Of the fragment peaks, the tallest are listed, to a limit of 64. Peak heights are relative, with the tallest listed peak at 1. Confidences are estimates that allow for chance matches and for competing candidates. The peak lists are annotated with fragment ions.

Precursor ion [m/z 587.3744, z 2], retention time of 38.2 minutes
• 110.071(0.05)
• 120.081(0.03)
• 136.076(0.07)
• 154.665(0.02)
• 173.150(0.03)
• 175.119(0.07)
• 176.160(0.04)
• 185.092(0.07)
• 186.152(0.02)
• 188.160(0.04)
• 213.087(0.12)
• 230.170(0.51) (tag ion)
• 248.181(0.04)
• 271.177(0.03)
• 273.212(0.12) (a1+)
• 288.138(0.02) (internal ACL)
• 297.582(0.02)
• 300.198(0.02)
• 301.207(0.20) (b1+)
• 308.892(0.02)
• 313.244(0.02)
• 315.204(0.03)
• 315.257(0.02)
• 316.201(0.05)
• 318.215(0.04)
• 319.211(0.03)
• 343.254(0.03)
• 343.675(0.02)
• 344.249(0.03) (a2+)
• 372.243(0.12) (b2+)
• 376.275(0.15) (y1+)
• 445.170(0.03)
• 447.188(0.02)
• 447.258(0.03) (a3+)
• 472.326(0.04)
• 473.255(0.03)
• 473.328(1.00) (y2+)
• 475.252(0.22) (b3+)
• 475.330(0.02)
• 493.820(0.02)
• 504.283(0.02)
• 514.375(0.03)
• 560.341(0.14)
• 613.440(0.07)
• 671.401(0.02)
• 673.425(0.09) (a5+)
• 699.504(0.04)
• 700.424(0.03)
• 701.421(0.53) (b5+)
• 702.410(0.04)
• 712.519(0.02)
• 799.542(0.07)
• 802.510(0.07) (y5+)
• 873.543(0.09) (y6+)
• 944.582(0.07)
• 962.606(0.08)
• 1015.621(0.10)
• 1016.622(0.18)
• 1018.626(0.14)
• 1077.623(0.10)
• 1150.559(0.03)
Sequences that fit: {"[+229.1629]-AACLLPK[+229.1629]": "90%"}
PTMs: a TMT 6/10/11-plex tag on the N-terminus and a TMT 6/10/11-plex tag on K7 | Formula: C48[13C]8H98N10[15N]2O12S | Theoretical neutral mass: 1172.7357 Da | Error: -1.2 ppm | Bond coverage: 5 of 6 | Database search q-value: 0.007 | Protein: Albumin (ALB, P02768) | Measured neutral mass: 1172.734 Da

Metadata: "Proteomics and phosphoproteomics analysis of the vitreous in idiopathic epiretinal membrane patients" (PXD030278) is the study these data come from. The sample comes from Homo sapiens. The sample: material: vitreous humor. Digestion protease: trypsin. MS/MS on Orbitrap Exploris 480, fragmentation by HCD.